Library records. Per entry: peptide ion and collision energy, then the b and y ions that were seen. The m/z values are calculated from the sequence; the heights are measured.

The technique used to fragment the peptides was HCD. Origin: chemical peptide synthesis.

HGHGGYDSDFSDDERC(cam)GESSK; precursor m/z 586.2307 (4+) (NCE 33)
147.113 458 y1
195.088 180 b2
223.598 252 b5 2+
234.145 265 y2
305.130 114 b6 2+
321.177 189 y3
362.644 999 b7 2+
406.160 123 b8 2+
446.189 278 b5
463.673 434 b9 2+
464.169 144 b13 3+
476.711 280 y8 2+
507.241 115 y5
534.225 188 y9 2+
540.214 121 y14 3+
580.723 123 b11 2+
591.738 135 y10 2+
609.253 120 b6
635.254 803 y11 2+
708.788 498 y12 2+
766.302 488 y13 2+
809.818 469 y14 2+
867.331 285 y15 2+
926.339 169 b9

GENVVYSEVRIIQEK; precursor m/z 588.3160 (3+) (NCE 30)
147.113 75 y1
187.071 214 b2
276.155 63 y2
301.114 248 b3
400.183 103 b4
404.214 41 y3
443.279 36 y7 2+
499.251 13 b5
551.317 167 y9 2+
630.382 11 y5
632.848 694 y10 2+
682.383 999 y11 2+
731.917 174 y12 2+
788.938 240 y13 2+
1101.626 102 y9
1264.690 66 y10
1363.758 17 y11

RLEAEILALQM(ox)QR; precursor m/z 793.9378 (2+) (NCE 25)
175.119 822 y1
270.192 155 b2
399.235 999 b3
448.764 152 b8 2+
505.306 158 b9 2+
578.271 185 y4
599.315 736 b5
712.399 389 b6
825.483 464 b7
875.477 183 y7
896.520 511 b8
988.561 426 y8
1009.604 540 b9
1117.603 205 y9
1137.663 490 b10
1188.641 693 y10
1284.698 127 b11
1412.757 430 b12
1430.767 377 y12

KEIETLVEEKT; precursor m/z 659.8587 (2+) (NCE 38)
120.066 133 y1
248.160 999 y2
258.145 816 b2
371.229 436 b3
377.203 293 y3
500.271 192 b4
506.246 235 y4
536.282 18 b9 2+
601.319 227 b5
605.314 136 y5
714.403 366 b6
718.398 70 y6
813.472 209 b7
819.446 88 y7
942.514 133 b8
948.488 79 y8
1061.573 75 y9
1071.557 55 b9
1190.615 22 y10

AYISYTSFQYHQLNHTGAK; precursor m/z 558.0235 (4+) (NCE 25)
147.113 10 y1
235.108 532 b2
275.171 10 y3
348.192 82 b3
376.219 15 y4
435.224 34 b4
481.909 15 y12 3+
503.265 38 y9 2+
510.920 12 y13 3+
544.602 121 y14 3+
584.797 57 y10 2+
598.957 162 y15 3+
627.967 130 y16 3+
648.826 98 y11 2+
665.662 88 y17 3+
722.360 228 y12 2+
740.405 13 y7
765.876 553 y13 2+
816.400 999 y14 2+
868.464 21 y8
897.932 433 y15 2+
933.435 55 b8
941.448 506 y16 2+

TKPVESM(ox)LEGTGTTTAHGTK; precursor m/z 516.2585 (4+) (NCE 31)
147.113 129 y1
230.150 274 b2
248.160 44 y2
305.182 157 y3
358.190 62 y7 2+
395.194 53 b7 2+
408.714 52 y8 2+
437.225 174 y9 2+
442.241 117 y4
487.749 85 y10 2+
513.278 119 y5
516.258 999 b9 2+
516.259 999 y11 2+
579.277 26 y17 3+
580.781 120 y12 2+
595.292 42 b11 2+
605.625 43 b18 3+
614.326 162 y6
637.323 88 y13 2+
642.346 73 b6
674.327 59 b13 2+
715.373 249 y7
754.357 43 y15 2+
789.381 163 b7
816.421 122 y8
873.442 272 y9
902.465 75 b8
974.490 46 y10
1031.508 137 b9
1031.512 137 y11

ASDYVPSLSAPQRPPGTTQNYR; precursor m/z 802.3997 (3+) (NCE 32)
159.076 12 b2
175.119 26 y1
274.103 128 b3
437.167 66 b4
452.225 3 y3
517.257 2 y9 2+
536.235 22 b5
595.307 5 y10 2+
659.337 2 y11 2+
681.331 4 y5
707.863 75 y12 2+
720.320 3 b7
743.381 37 y13 2+
786.898 78 y14 2+
839.401 3 y7
843.440 34 y15 2+
886.956 49 y16 2+
913.458 24 b18 2+
935.482 999 y17 2+
985.016 65 y18 2+
1033.506 56 y9
1034.508 24 b20 2+
1066.548 15 y19 2+
1124.061 10 y20 2+

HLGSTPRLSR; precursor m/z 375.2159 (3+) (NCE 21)
175.119 12 y1
251.150 213 b2
262.151 3 y2
314.698 13 y5 2+
365.222 10 y6 2+
395.204 5 b4
408.738 16 y7 2+
437.249 999 y8 2+
475.264 27 b9 2+
493.791 814 y9 2+
496.251 13 b5

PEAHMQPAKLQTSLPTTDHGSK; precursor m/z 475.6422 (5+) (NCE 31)
147.113 858 y1
214.616 215 y4 2+
218.103 95 b4 2+
227.103 210 b2
234.145 102 y2
272.130 69 y5 2+
291.166 276 y3
298.140 94 b3
322.654 127 y6 2+
347.652 586 b6 2+
396.179 97 b7 2+
421.704 999 y8 2+
428.225 467 y4
431.697 133 b8 2+
435.199 494 b4
462.240 214 y13 3+
473.906 112 b13 3+
511.601 84 b14 3+
543.252 221 y5
560.969 82 y16 3+
566.239 275 b5
572.286 74 y11 2+
616.316 96 b11 2+
644.300 470 y6
694.298 273 b6
710.356 217 b13 2+
745.348 423 y7
792.423 62 y15 2+
842.400 937 y8
862.388 86 b8

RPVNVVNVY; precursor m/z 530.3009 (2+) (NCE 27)
182.081 290 y1
234.140 3 b4 2+
254.161 11 b2
281.150 135 y2
283.674 91 b5 2+
333.208 182 b6 2+
353.230 20 b3
390.230 282 b7 2+
395.193 21 y3
439.764 163 b8 2+
467.272 77 b4
494.261 5 y4
566.341 399 b5
665.409 370 b6
779.452 999 b7
878.521 341 b8

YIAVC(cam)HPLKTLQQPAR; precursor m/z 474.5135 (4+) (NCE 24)
175.119 10 y1
277.155 71 b2
343.209 27 y3
348.192 7 b3
384.568 18 y10 3+
407.233 8 y7 2+
430.254 8 y11 3+
471.267 23 y4
483.598 59 y12 3+
516.621 44 y13 3+
518.282 4 b13 3+
540.300 999 y14 3+
576.348 82 y10 2+
577.994 124 y15 3+
599.326 22 y5
644.878 35 y11 2+
724.893 39 y12 2+
774.427 10 y13 2+
809.946 5 y14 2+
813.458 5 y7

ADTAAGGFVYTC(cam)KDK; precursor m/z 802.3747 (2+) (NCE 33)
147.113 202 y1
187.071 245 b2
262.140 185 y2
288.119 870 b3
359.156 391 b4
430.193 110 b5
550.265 463 y4
623.300 236 y11 2+
651.313 533 y5
658.819 114 y12 2+
709.343 112 y13 2+
814.376 666 y6
913.445 437 y7
1060.513 286 y8
1117.535 249 y9
1174.556 999 y10
1245.593 711 y11
1316.630 200 y12

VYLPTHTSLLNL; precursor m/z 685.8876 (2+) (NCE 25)
132.102 56 y1
246.145 483 y2
263.139 999 b2
359.229 93 y3
376.223 272 b3
450.235 21 b8 2+
472.313 13 y4
498.280 58 y9 2+
506.777 41 b9 2+
554.822 108 y10 2+
563.319 66 b10 2+
620.340 140 b11 2+
636.353 14 y11 2+
660.393 11 y6
711.382 18 b6
797.452 31 y7
812.430 37 b7
898.499 20 y8
899.462 65 b8
995.552 903 y9
1012.546 313 b9
1108.636 363 y10
1125.630 687 b10
1239.673 96 b11
1271.699 36 y11